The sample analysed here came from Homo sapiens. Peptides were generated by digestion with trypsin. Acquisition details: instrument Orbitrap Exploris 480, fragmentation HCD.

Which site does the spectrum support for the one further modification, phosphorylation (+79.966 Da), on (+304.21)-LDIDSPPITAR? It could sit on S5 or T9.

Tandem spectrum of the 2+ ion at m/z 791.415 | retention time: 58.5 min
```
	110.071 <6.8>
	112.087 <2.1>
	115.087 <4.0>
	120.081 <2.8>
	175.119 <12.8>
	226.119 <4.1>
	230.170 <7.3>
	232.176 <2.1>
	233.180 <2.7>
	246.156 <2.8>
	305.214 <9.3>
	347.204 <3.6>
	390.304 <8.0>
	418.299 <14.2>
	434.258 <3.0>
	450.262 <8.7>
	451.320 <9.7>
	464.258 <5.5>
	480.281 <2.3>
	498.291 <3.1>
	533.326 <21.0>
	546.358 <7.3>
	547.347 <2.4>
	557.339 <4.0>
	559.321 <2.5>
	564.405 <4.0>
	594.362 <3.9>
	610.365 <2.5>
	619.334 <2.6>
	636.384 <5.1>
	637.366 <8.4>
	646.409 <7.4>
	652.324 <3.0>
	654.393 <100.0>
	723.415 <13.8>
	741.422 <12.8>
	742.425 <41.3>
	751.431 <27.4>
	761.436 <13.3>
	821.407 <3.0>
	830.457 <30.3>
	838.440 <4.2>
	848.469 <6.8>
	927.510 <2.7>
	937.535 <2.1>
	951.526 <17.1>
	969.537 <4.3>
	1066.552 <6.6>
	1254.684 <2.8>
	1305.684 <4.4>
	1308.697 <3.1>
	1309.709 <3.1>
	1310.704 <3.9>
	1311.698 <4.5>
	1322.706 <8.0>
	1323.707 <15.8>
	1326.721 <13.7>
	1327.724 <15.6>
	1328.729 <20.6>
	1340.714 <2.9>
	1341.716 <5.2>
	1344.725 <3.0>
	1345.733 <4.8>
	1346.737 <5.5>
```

The answer is S5, corresponding to (+304.21)-LDIDS(+79.97)PPITAR. What is seen for y3 at 347.204, y5 at 557.339 and y6 at 654.393 fits S5 and does not fit T9.

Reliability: 99%
Interpreted peaks: [(112.087, "Imm-R-NH3"), (175.119, "y1"), (246.156, "y2"), (305.214, "cleaved tag"), (347.204, "y3"), (390.304, "a1"), (418.299, "b1"), (480.281, "internal PPITA"), (533.326, "b2"), (557.339, "y5"), (636.384, "y6-H2O"), (637.366, "y6-NH3"), (646.409, "b3"), (654.393, "y6"), (723.415, "y7-H3PO4"), (742.425, "precursor-H3PO4++"), (761.436, "b4"), (830.457, "b5-H3PO4"), (838.440, "y8-H3PO4"), (927.510, "b6-H3PO4"), (951.526, "y9-H3PO4"), (1066.552, "y10-H3PO4")]